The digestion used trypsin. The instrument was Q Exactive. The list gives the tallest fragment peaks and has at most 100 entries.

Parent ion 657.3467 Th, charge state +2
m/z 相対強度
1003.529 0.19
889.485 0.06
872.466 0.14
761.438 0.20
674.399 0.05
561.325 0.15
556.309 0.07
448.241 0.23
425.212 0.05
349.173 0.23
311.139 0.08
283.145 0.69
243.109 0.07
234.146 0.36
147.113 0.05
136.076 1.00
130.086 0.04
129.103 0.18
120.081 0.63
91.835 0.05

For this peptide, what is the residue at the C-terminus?
K, that is, lysine.

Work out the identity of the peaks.
y1 (147.113), y2 (234.146), y3 (349.173), y4 (448.241), y5 (561.325), y6 (674.399), y7 (761.438), y8 (889.485), y9 (1003.529), b2 (311.139), y1-H2O (129.103), y1-NH3 (130.086), y8-NH3 (872.466), a2 (283.145), internal-NQ (243.109), Imm-F (120.081), Imm-Y (136.076)

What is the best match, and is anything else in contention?
YFNQSLIVDSK
Est. probability: 99%
Other possibilities: none in contention

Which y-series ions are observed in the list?
y1, y2, y3, y4, y5, y6, y7, y8 and y9.

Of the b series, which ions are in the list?
b2.

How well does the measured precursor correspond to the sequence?
The theoretical m/z is 657.3404, which gives an error of +9.5 ppm.

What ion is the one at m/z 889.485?
The annotation at m/z 889.485 is y8, which stands for the last 8 residues (QSLIVDSK), charge 1+.